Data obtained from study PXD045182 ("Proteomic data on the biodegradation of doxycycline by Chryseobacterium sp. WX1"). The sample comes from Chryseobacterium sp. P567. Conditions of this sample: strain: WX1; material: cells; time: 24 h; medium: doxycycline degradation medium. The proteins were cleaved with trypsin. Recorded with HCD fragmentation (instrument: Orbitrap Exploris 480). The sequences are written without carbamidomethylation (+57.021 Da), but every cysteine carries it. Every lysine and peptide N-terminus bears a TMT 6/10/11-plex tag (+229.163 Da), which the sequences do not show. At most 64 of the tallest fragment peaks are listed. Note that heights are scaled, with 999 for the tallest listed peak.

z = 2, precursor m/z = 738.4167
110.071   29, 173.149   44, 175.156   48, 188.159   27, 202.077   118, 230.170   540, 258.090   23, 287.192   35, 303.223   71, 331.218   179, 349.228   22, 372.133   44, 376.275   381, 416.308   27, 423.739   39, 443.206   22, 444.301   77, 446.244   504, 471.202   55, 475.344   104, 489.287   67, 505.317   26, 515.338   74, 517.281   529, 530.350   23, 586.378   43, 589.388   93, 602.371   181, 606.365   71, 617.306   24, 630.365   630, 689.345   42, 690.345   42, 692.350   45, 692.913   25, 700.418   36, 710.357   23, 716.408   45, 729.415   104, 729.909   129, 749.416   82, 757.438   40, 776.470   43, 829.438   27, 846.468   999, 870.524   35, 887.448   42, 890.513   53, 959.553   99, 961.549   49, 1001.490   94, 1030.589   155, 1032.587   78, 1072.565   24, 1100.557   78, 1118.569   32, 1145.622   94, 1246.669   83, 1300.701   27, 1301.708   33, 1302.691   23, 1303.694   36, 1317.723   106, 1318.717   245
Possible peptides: {"TN[+0.9840]ALPCNVK": 0.99}
Mods: deamidation on N2
Chemical formula: C58[13C]8H112N14[15N]2O19S
Error: -2.1 ppm
Share of listed intensity explained: 74%
Bonds covered: 8 of 8
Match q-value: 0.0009
Neutral mass: 1474.819 Da
Labelled peaks:
  230.170 whole tag
  258.090 internal-PC
  303.223 a1
  331.218 b1
  372.133 internal-PCN
  376.275 y1
  423.739 y5²⁺
  446.244 b2
  471.202 internal-PCNV
  475.344 y2
  489.287 a3
  517.281 b3
  589.388 y3
  602.371 a4
  630.365 b4
  729.415 prec-H2O²⁺
  729.909 prec-NH3²⁺
  749.416 y4
  829.438 y5-NH3
  846.468 y5
  887.448 b6
  959.553 y6
  1001.490 b7
  1030.589 y7
  1072.565 a8
  1100.557 b8
  1145.622 y8